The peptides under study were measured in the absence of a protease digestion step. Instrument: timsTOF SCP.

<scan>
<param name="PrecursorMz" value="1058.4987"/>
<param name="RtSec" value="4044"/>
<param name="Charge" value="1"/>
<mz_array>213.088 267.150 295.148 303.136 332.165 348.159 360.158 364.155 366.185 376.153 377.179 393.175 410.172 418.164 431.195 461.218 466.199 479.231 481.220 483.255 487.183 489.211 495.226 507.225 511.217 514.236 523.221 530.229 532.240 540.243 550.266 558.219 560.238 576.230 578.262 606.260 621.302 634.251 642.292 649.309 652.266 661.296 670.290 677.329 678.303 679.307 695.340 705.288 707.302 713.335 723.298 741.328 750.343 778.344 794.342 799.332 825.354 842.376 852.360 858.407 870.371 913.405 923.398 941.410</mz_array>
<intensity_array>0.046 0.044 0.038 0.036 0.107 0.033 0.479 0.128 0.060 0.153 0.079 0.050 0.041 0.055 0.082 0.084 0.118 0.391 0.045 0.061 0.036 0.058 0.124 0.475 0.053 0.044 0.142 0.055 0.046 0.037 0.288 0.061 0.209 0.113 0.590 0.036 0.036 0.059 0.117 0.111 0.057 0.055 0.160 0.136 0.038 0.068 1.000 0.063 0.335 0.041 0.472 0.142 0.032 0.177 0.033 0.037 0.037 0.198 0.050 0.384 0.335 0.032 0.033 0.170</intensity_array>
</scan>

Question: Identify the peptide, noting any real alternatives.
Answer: AEYPDFFAV
Assignment confidence: 99%
Other contenders: none close

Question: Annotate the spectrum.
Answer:
y6 695.340
internal PDFFA 578.262
internal PDF 360.158
internal PDFF 507.225
b6 723.298
y7 858.407
b7 870.371
a7 842.376
b8 941.410
internal YPD 376.153
internal YPDF 523.221
y6-18 677.329
b3 364.155
b5 576.230
b4 461.218
b6-18 705.288
b5-18 558.219
y4 483.255
internal FFA 366.185
b7-18 852.360
internal DFF 410.172
b8-18 923.398
a8 913.405

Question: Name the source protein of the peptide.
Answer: Cationic amino acid transporter 2 (SLC7A2, P52569), residues 162 to 170.